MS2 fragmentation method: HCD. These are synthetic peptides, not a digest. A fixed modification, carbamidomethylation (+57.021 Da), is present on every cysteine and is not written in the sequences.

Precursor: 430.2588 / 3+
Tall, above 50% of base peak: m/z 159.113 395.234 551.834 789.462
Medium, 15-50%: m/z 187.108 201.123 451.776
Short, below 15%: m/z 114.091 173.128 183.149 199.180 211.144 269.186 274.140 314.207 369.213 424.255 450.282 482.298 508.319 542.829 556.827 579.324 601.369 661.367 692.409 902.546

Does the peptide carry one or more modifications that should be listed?
Negative.

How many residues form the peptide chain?
11 amino acid residues.

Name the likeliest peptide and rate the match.
SVSLLPLEFRK [confident]

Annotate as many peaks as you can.
159.113 (a2), 173.128 (internal-SL-CO), 183.149 (internal-LP-CO), 187.108 (b2), 201.123 (internal-SL), 211.144 (internal-LP), 274.140 (b3), 314.207 (internal-SLL), 369.213 (b4-H2O), 395.234 (y6++), 424.255 (precursor-H2O+++), 450.282 (y3), 451.776 (y7++), 482.298 (b5-H2O), 508.319 (y8++), 542.829 (y9-H2O++), 551.834 (y9++), 579.324 (y4), 601.369 (y10++), 692.409 (y5), 789.462 (y6), 902.546 (y7)

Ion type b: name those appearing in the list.
b2 and b3.

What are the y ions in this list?
y3, y4, y5, y6, y7, y8, y9 and y10.